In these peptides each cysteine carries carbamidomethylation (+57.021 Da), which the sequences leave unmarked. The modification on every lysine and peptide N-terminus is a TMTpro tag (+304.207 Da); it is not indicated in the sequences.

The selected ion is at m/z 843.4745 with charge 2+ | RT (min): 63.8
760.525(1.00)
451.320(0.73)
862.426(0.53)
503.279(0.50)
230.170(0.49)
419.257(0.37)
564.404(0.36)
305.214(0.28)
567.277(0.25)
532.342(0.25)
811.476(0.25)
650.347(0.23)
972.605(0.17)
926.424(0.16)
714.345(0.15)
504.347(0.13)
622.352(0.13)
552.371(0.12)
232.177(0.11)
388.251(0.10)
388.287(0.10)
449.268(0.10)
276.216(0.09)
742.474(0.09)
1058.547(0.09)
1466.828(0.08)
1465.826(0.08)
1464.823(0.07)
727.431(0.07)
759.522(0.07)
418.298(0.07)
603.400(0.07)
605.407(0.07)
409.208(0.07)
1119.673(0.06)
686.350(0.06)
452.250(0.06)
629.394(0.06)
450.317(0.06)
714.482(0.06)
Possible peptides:
1. M(+15.99)DFPDPVIK [99%]
Precursor error: -0.6 ppm
Ions assigned:
305.214,tag ion
409.208,int. PDPV
451.320,y1
452.250,b1
503.279,b2-CH4SO
564.404,y2
567.277,b2
650.347,b3-CH4SO
686.350,a3
714.345,b3
760.525,y4
811.476,precursor-CH4SO++
862.426,b5-CH4SO
926.424,b5
972.605,y6
1058.547,b7-CH4SO
1119.673,y7

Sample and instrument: Sample organism: Arabidopsis thaliana. enzyme=trypsin. Instrument and fragmentation method: Q Exactive HF, HCD.